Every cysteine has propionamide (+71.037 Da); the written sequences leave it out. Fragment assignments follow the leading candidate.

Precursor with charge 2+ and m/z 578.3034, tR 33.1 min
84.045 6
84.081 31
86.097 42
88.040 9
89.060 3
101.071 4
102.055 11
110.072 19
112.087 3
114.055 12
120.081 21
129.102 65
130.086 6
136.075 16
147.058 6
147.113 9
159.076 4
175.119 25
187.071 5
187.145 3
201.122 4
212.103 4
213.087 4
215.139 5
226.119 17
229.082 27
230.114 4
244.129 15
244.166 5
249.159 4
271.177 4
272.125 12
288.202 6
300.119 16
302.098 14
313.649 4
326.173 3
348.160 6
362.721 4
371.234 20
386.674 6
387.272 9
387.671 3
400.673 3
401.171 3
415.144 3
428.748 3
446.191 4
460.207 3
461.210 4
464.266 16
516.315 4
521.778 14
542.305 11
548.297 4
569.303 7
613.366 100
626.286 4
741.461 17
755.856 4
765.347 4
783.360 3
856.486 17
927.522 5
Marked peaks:
613.366 → y5
86.097 → L/I immonium
84.081 → K-NH3 immonium
229.082 → b2
175.119 → y1
371.234 → y6++
741.461 → y6
856.486 → y7
464.266 → y8++
300.119 → b3
244.129 → int. DK
302.098 → int. DAD
521.778 → y9++
114.055 → b1
272.125 → b5++
102.055 → E immonium
387.272 → y3
88.040 → D immonium
569.303 → prec-H2O++
288.202 → y2
84.045 → E-H2O immonium
927.522 → y8
187.071 → int. DA
362.721 → y6-NH3++
271.177 → y2-NH3
159.076 → int. DA-CO
516.315 → y4
326.173 → int. PEV
428.748 → y7++
415.144 → b4
112.087 → R-NH3 immonium
Call: (ac)-ADADKPEVLR
Probability: 99%
Mods: acetylation on the N-terminus | Calculated mass: 1154.5932 Da | Precursor mass error: -0.8 ppm | Matched intensity: 63% | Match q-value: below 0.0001 | From protein: Myelin expression factor 2 (MYEF2, A0A3Q1LY89) | Protein's organism: Bos taurus | Neutral mass: 1154.592 Da | Residues whose order the peaks leave open: none

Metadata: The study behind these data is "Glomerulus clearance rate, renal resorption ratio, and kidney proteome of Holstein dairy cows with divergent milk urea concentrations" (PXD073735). Organism(s): Bos taurus. Sample details: strain: German Holstein; material: kidney cortex and medulla; medium: total mixed ration, 15% crude protein. Digest: trypsin. Measured on Q Exactive HF.